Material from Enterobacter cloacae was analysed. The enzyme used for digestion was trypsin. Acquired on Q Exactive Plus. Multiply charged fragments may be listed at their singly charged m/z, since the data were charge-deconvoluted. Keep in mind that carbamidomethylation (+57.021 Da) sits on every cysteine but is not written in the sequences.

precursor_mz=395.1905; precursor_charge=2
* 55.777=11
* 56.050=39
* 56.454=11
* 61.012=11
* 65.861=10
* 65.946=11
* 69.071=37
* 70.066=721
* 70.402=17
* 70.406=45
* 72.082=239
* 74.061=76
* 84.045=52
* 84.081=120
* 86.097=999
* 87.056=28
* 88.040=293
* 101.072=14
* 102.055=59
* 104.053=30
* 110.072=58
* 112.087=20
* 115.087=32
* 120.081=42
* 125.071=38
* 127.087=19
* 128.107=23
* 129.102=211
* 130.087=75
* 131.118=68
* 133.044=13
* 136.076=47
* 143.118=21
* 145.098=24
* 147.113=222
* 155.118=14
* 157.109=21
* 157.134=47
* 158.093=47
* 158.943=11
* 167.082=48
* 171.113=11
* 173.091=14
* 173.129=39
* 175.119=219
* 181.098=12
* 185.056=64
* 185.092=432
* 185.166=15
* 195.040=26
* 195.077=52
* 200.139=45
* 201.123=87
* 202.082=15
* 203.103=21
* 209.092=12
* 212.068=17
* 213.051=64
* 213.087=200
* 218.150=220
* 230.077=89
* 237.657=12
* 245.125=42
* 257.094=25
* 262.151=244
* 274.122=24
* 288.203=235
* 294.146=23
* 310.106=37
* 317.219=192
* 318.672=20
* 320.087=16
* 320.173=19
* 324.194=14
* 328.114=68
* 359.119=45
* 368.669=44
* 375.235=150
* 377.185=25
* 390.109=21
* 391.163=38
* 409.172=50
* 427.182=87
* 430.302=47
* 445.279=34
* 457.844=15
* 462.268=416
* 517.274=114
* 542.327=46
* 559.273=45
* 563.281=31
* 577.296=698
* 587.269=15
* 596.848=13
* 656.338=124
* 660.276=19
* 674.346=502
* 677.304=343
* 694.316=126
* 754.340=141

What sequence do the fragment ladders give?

The precursor is at m/z 395.1905, its charge is 2+, and its neutral mass is 788.366 Da.

y ions: C-terminus first, starting mass water plus a proton (19.018):
y1 175.119: +156.101 = R
y2 262.151: +87.032 = S
y3 375.235: +113.084 = L/I
y4 462.268: +87.033 = S
y5 577.296: +115.028 = D
y6 674.346: +97.050 = P
The whole peptide (MH+) lies 115.03 above the last y ion, matching D

Stepping through the b ions from the N-terminus, beginning from a proton (1.007):
b2 213.087: +212.080 = a mass that would fit D + P
b3 328.114: +115.027 = D

The matched peptide reads DPDSLSR and has a calculated mass of 788.366 Da. The ladders do not distinguish L from I.

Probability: 99%
Ion assignments: y1 at 175.119 | y2 at 262.151 | y3 at 375.235 | y4 at 462.268 | y5 at 577.296 | y6 at 674.346 | b2 at 213.087 | b3 at 328.114 | y1-H2O at 157.109 | y1-NH3 at 158.093 | y2-NH3 at 245.125 | y6-H2O at 656.338 | b2-H2O at 195.077 | b3-H2O at 310.106 | a1 at 88.040 | a2 at 185.092 | int. SL-CO at 173.129 | int. SL at 201.123 | Imm-P at 70.066 | Imm-L/I at 86.097 | Imm-R-NH3 at 112.087